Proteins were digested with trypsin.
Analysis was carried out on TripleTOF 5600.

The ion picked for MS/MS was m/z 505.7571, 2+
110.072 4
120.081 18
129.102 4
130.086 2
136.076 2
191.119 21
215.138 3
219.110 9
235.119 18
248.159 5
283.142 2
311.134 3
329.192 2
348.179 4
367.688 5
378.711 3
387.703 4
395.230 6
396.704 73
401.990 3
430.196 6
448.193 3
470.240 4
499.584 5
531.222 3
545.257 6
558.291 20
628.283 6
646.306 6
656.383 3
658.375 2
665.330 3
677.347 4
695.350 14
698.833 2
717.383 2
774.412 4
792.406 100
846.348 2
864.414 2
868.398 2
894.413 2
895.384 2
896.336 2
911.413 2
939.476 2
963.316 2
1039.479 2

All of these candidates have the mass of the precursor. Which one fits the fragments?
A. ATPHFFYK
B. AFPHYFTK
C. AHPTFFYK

Candidate B: AFPHYFTK.

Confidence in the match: secure
Identified fragments: H immonium = 110.072, F immonium = 120.081, y1-H2O = 129.102, y1-NH3 = 130.086, Y immonium = 136.076, a2 = 191.119, b2 = 219.110, internal PH = 235.119, y2 = 248.159, y5^2 = 348.179, y6-H2O^2 = 387.703, y3 = 395.230, y6^2 = 396.704, y7^2 = 470.240, y4 = 558.291, y5-H2O = 677.347, y5 = 695.350, y6 = 792.406, b7 = 864.414, y7 = 939.476